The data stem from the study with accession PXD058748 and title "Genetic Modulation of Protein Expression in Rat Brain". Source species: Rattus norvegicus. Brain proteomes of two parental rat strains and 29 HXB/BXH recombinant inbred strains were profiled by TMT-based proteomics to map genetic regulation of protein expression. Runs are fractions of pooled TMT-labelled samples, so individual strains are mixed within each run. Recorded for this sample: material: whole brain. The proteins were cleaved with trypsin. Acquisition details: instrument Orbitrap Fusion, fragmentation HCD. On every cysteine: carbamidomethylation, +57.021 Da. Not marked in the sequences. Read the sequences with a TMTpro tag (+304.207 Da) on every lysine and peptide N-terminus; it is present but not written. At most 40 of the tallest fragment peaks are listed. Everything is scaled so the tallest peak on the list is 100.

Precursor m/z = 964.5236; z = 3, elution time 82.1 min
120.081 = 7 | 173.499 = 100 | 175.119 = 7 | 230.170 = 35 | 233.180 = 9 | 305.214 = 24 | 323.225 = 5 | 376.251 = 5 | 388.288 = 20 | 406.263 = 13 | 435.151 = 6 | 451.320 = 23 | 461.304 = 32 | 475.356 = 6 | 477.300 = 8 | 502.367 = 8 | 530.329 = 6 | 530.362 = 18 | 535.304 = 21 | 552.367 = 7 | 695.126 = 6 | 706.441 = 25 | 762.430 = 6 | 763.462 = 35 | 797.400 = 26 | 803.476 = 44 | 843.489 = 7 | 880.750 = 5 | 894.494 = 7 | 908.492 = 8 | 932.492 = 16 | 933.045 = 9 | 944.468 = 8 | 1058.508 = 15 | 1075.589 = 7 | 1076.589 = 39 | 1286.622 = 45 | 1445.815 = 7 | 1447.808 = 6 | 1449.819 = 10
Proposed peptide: TEFDFNIDPKPSEGPGTK [99%]
PTMs: only the fixed ones
Calculated monoisotopic mass: 2890.5534 Da
Precursor mass error: -1.5 ppm
Bond coverage: 11 of 17
Order not fixed by the main ion series: F3-D4, I7-D8, P9-K10, P11-E13, P15-G16
Peak annotations:
120.081 = 7 = imm F | 173.499 = 100 = unknown | 175.119 = 7 = unknown | 230.170 = 35 = unknown | 233.180 = 9 = unknown | 305.214 = 24 = intact tag | 323.225 = 5 = unknown | 376.251 = 5 = unknown | 388.288 = 20 = unknown | 406.263 = 13 = b1 | 435.151 = 6 = unknown | 451.320 = 23 = y1 | 461.304 = 32 = unknown | 475.356 = 6 = unknown | 477.300 = 8 = unknown | 502.367 = 8 = int. PK-CO | 530.329 = 6 = unknown | 530.362 = 18 = int. PK | 535.304 = 21 = b2 | 552.367 = 7 = y2 | 695.126 = 6 = unknown | 706.441 = 25 = y4 | 762.430 = 6 = unknown | 763.462 = 35 = y5 | 797.400 = 26 = b4 | 803.476 = 44 = y10 2+ | 843.489 = 7 = int. PKPSE | 880.750 = 5 = unknown | 894.494 = 7 = unknown | 908.492 = 8 = b10 2+ | 932.492 = 16 = unknown | 933.045 = 9 = unknown | 944.468 = 8 = b5 | 1058.508 = 15 = b6 | 1075.589 = 7 = unknown | 1076.589 = 39 = y8 | 1286.622 = 45 = b8 | 1445.815 = 7 = unknown | 1447.808 = 6 = unknown | 1449.819 = 10 = unknown